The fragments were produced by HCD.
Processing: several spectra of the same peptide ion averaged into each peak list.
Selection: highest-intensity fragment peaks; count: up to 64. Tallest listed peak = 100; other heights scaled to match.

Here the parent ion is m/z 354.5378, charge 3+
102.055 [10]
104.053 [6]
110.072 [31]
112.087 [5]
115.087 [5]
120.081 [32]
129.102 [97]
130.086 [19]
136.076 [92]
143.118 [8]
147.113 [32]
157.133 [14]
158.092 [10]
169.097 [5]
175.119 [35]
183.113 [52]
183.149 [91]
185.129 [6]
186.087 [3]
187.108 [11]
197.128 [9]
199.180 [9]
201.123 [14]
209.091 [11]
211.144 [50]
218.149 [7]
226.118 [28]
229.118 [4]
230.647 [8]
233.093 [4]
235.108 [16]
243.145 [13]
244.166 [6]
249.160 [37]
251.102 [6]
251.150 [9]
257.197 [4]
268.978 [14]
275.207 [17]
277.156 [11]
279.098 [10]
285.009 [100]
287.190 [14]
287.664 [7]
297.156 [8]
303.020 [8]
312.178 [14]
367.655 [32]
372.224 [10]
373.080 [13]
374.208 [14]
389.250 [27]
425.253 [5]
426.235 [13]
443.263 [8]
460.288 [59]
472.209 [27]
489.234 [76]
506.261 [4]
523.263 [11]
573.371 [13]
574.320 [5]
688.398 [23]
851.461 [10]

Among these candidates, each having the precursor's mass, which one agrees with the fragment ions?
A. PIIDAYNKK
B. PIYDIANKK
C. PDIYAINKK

B. The counts of b and y ions that match are 7 for A, 13 for B and 7 for C.

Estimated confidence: confident
Matched peaks: y_1-H2O 129.102; imm Y 136.076; a_2 183.149; b_4 489.234; y_4 460.288; b_2 211.144; internal IY-CO 249.160; y_1 147.113; y_3 389.250; y_6 688.398; y_1-NH3 130.086; y_2 275.207; internal DI-CO 201.123; y_5++ 287.190; b_3 374.208; internal IA-CO 157.133; internal NK 243.145; y_5 573.371; y_7++ 426.235; internal IY 277.156; y_3-NH3 372.224; internal YD 279.098; internal AN-CO 158.092; y_7 851.461; y_4++ 230.647; y_4-NH3 443.263; internal IA 185.129; internal YD-CO 251.102; internal DI 229.118; y_2-H2O 257.197; internal AN 186.087